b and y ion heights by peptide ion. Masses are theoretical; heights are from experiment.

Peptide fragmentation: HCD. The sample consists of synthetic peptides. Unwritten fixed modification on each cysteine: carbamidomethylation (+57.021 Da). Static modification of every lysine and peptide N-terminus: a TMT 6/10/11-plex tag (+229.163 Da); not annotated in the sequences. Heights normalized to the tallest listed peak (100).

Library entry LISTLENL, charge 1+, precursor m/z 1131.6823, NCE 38
	pico 246.145 intens. 2 <y2>
	pico 343.254 intens. 100 <b1>
	pico 456.338 intens. 51 <b2>
	pico 543.370 intens. 40 <b3>
	pico 644.418 intens. 37 <b4>
	pico 757.502 intens. 15 <b5>
	pico 886.545 intens. 12 <b6>
	pico 1000.588 intens. 4 <b7>

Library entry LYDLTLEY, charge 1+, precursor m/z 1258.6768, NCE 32
	pico 343.254 intens. 22 <b1>
	pico 506.318 intens. 16 <b2>
	pico 621.345 intens. 100 <b3>
	pico 734.429 intens. 37 <b4>
	pico 835.476 intens. 58 <b5>
	pico 948.560 intens. 28 <b6>
	pico 1077.603 intens. 37 <b7>

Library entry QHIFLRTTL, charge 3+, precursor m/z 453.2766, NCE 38
	pico 120.081 intens. 11 <F immonium>
	pico 132.102 intens. 4 <y1>
	pico 248.147 intens. 22 <b2 2+>
	pico 304.690 intens. 5 <b3 2+>
	pico 334.197 intens. 1 <y3>
	pico 358.229 intens. 86 <b1>
	pico 378.224 intens. 4 <b4 2+>
	pico 490.298 intens. 16 <y4>
	pico 495.288 intens. 100 <b2>
	pico 512.816 intens. 1 <b6 2+>
	pico 603.382 intens. 28 <y5>
	pico 608.372 intens. 4 <b3>
	pico 750.451 intens. 78 <y6>
	pico 863.535 intens. 11 <y7>

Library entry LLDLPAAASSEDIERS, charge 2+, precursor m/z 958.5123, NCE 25
	pico 262.151 intens. 10 <y2>
	pico 343.254 intens. 30 <b1>
	pico 391.194 intens. 2 <y3>
	pico 456.338 intens. 17 <b2>
	pico 504.278 intens. 26 <y4>
	pico 571.365 intens. 100 <b3>
	pico 616.791 intens. 1 <y12 2+>
	pico 619.305 intens. 6 <y5>
	pico 684.449 intens. 41 <b4>
	pico 781.502 intens. 2 <b5>
	pico 835.379 intens. 2 <y7>
	pico 852.539 intens. 5 <b6>
	pico 905.991 intens. 10 <b15 2+>
	pico 922.411 intens. 3 <y8>
	pico 923.576 intens. 5 <b7>

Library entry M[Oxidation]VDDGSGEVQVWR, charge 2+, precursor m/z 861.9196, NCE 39
	pico 175.119 intens. 70 <y1>
	pico 361.198 intens. 23 <y2>
	pico 377.206 intens. 22 <b1>
	pico 460.267 intens. 11 <y3>
	pico 476.274 intens. 4 <b2>
	pico 588.325 intens. 17 <y4>
	pico 591.301 intens. 6 <b3>
	pico 687.394 intens. 37 <y5>
	pico 706.328 intens. 7 <b4>
	pico 763.349 intens. 1 <b5>
	pico 816.436 intens. 4 <y6>
	pico 850.381 intens. 3 <b6>
	pico 873.458 intens. 16 <y7>
	pico 907.403 intens. 4 <b7>
	pico 960.490 intens. 6 <y8>
	pico 1017.511 intens. 100 <y9>
	pico 1036.445 intens. 12 <b8>
	pico 1132.538 intens. 37 <y10>
	pico 1135.514 intens. 3 <b9>
	pico 1247.565 intens. 15 <y11>
	pico 1263.572 intens. 2 <b10>
	pico 1346.634 intens. 12 <y12>

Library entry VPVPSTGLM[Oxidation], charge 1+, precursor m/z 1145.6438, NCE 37
	pico 166.053 intens. 13 <y1>
	pico 279.137 intens. 6 <y2>
	pico 329.239 intens. 100 <b1>
	pico 336.159 intens. 4 <y3>
	pico 426.291 intens. 33 <b2>
	pico 437.206 intens. 8 <y4>
	pico 524.238 intens. 2 <y5>
	pico 525.360 intens. 50 <b3>
	pico 621.291 intens. 24 <y6>
	pico 709.445 intens. 4 <b5>
	pico 810.492 intens. 3 <b6>
	pico 817.412 intens. 1 <y8>
	pico 867.514 intens. 5 <b7>
	pico 980.598 intens. 2 <b8>

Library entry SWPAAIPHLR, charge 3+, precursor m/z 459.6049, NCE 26
	pico 175.119 intens. 3 <y1>
	pico 213.135 intens. 3 <y3 2+>
	pico 261.661 intens. 37 <y4 2+>
	pico 288.203 intens. 2 <y2>
	pico 317.202 intens. 1 <b1>
	pico 318.203 intens. 3 <y5 2+>
	pico 425.262 intens. 6 <y3>
	pico 437.767 intens. 1 <y8 2+>
	pico 503.282 intens. 15 <b2>
	pico 522.315 intens. 100 <y4>
	pico 635.399 intens. 7 <y5>
	pico 671.371 intens. 20 <b4>
	pico 706.436 intens. 13 <y6>
	pico 742.409 intens. 63 <b5>
	pico 777.473 intens. 4 <y7>
	pico 855.493 intens. 10 <b6>